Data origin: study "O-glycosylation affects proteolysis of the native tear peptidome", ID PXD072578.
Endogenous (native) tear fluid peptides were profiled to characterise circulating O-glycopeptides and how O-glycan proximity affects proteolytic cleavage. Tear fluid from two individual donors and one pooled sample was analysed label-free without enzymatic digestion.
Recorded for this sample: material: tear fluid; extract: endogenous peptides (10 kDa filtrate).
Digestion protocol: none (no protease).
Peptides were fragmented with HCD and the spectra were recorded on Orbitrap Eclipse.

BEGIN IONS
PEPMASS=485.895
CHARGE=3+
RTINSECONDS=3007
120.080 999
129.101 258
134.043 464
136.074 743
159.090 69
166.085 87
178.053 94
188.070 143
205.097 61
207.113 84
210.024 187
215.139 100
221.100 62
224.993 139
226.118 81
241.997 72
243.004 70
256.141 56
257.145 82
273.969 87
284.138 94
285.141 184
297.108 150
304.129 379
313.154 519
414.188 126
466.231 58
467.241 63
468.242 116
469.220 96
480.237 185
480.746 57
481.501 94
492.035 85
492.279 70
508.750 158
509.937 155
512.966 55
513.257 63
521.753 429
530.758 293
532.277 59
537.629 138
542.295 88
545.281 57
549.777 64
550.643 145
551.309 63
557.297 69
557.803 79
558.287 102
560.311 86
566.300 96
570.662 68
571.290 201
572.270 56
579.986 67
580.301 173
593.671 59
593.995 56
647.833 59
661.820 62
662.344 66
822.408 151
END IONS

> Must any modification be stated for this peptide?
Nope.

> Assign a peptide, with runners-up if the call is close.
KNFGLMMHTVYD
Match probability: 99%

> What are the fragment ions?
[(134.04, "y1"), (297.11, "y2"), (560.31, "b5"), (822.41, "b7"), (480.24, "b8++"), (530.76, "b9++"), (580.30, "b10++"), (661.82, "b11++"), (226.12, "b2-NH3"), (521.75, "b9-H2O++"), (571.29, "b10-H2O++"), (205.10, "internal FG"), (469.22, "internal MHTV"), (120.08, "imm(F)"), (136.07, "imm(Y)")]

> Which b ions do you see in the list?
b5, b7, b8, b9, b10 and b11.

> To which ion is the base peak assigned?
The m/z 120.080 peak is imm(F), meaning the immonium ion of phenylalanine.

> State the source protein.
Mammaglobin-B (SCGB2A1, O75556), residues 75 to 86.